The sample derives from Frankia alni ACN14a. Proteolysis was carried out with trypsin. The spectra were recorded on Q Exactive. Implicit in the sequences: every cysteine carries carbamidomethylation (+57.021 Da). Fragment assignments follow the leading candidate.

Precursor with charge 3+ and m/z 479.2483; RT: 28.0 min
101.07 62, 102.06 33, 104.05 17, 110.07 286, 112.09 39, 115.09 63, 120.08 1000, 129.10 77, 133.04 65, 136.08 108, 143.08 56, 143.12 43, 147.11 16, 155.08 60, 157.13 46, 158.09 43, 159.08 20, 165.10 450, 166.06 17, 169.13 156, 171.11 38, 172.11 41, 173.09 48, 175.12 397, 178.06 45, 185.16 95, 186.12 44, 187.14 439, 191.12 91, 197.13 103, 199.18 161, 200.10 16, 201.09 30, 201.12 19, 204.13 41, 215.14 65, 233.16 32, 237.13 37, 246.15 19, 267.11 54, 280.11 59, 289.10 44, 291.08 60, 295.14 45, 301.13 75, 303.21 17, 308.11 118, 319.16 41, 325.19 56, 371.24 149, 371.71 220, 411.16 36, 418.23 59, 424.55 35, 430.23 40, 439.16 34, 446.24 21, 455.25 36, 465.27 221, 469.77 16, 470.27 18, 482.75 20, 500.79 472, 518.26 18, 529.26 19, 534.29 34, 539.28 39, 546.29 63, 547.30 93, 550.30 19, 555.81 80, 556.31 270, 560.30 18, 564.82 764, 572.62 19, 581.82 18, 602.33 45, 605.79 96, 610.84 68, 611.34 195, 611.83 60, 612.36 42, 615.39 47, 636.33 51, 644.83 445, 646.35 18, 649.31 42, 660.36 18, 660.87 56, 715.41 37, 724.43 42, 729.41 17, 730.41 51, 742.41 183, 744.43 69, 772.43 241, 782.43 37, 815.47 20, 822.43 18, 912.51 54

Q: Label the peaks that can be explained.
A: Q immonium at 101.07, M immonium at 104.05, R-NH3 immonium at 112.09, F immonium at 120.08, C(cam) immonium at 133.04, y1-NH3 at 158.09, int PV-CO at 169.13, int QA-CO at 172.11, y1 at 175.12, y3^2 at 186.12, int IT-CO at 187.14, int PV at 197.13, int QA at 200.10, int IT at 215.14, a2 at 280.11, int CQ at 289.10, b2 at 308.11, y3 at 371.24, y8^2 at 465.27, y9^2 at 500.79, y10-H2O^2 at 555.81, y10-NH3^2 at 556.31, y10^2 at 564.82, y11-NH3^2 at 636.33, y11^2 at 644.83, y8-NH3 at 912.51

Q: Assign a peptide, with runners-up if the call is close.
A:
1. FCQAGMITRPVR (prob. 99%)

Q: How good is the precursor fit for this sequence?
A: Calculated m/z: 479.2481; error: +0.5 ppm.

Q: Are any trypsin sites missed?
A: It has none.